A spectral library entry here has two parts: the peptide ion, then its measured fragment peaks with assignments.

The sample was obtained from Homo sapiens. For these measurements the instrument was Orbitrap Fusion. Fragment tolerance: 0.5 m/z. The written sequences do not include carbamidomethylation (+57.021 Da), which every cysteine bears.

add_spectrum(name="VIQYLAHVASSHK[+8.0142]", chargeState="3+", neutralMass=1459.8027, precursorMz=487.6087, mass=[129.06, 136.03, 137.08, 143.09, 145.06, 155.07, 171.10, 175.10, 185.13, 186.11, 209.12, 213.14, 217.09, 221.12, 225.06, 237.14, 242.07, 246.12, 247.05, 249.10, 264.04, 274.08, 277.13, 292.11, 379.11, 387.17, 388.03, 405.13, 422.59, 458.30, 466.23, 479.28, 482.20, 512.21, 519.22, 525.16, 537.30, 538.34, 548.42, 560.74, 596.31, 607.17, 615.99, 617.02, 618.30, 636.31, 637.25, 695.29, 730.31, 761.33, 762.30, 773.43, 774.37, 775.39, 776.39, 794.34, 802.47, 803.41, 804.40, 844.36, 845.35, 877.31, 957.48, 1120.54], rel_int=[10, 25, 52, 22, 8, 17, 27, 9, 100, 14, 10, 22, 10, 10, 8, 9, 9, 13, 13, 13, 17, 23, 8, 19, 10, 21, 17, 13, 8, 8, 8, 17, 8, 20, 12, 8, 25, 8, 11, 17, 10, 13, 19, 25, 8, 22, 9, 9, 13, 8, 11, 20, 11, 13, 12, 18, 8, 25, 15, 26, 9, 13, 13, 8], ann=["", "imm. Y", "y1-H2O", "", "", "y1", "", "", "a2", "", "", "b2", "", "", "", "", "", "", "", "", "", "y2-H2O", "", "y2", "y3", "y7^2", "", "", "y8^2", "", "y4", "y9^2", "", "", "y5-H2O", "", "y5", "y5+i", "", "y10^2", "", "", "", "", "y6-H2O", "y6", "y6+i", "", "", "", "", "y7", "y7+i", "", "", "", "", "", "", "y8", "y8+i", "", "y9", "y10"])
Est. probability: 0.99

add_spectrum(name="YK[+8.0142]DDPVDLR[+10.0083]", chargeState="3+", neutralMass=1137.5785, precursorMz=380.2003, mass=[110.09, 115.14, 116.10, 119.04, 120.09, 122.11, 127.08, 129.10, 136.07, 137.07, 142.06, 147.04, 155.05, 159.09, 167.06, 169.12, 183.14, 184.19, 185.11, 187.06, 199.13, 201.10, 209.11, 211.10, 215.08, 229.18, 232.13, 234.13, 235.13, 237.10, 252.13, 262.13, 265.64, 280.14, 297.27, 298.17, 299.15, 300.19, 320.17, 328.07, 331.08, 332.04, 349.09, 350.04, 367.14, 377.12, 395.13, 396.10, 397.12, 413.19, 414.22, 415.17, 422.20, 478.18, 492.17, 512.24, 513.19, 530.20, 531.22, 584.23, 592.30, 609.30, 627.31, 706.31], rel_int=[18, 4, 5, 8, 20, 11, 5, 5, 44, 31, 5, 7, 4, 7, 16, 7, 13, 6, 50, 25, 5, 23, 5, 4, 5, 7, 5, 6, 4, 5, 6, 11, 8, 17, 8, 100, 10, 8, 5, 5, 5, 5, 9, 6, 11, 9, 13, 5, 5, 46, 7, 17, 5, 4, 5, 10, 6, 15, 5, 7, 5, 4, 6, 11], ann=["", "", "", "", "", "", "", "", "imm. Y", "", "", "", "", "", "y1-H2O", "", "", "", "y1", "", "", "", "", "", "", "", "", "", "", "", "", "", "b4^2", "y2-H2O", "", "y2", "", "", "", "", "", "", "", "", "", "", "y3-H2O", "", "", "y3", "y3+i", "b3", "", "", "", "y4", "", "b4", "b4+i", "", "", "y5", "b5", "y6-H2O"])
Est. probability: 0.99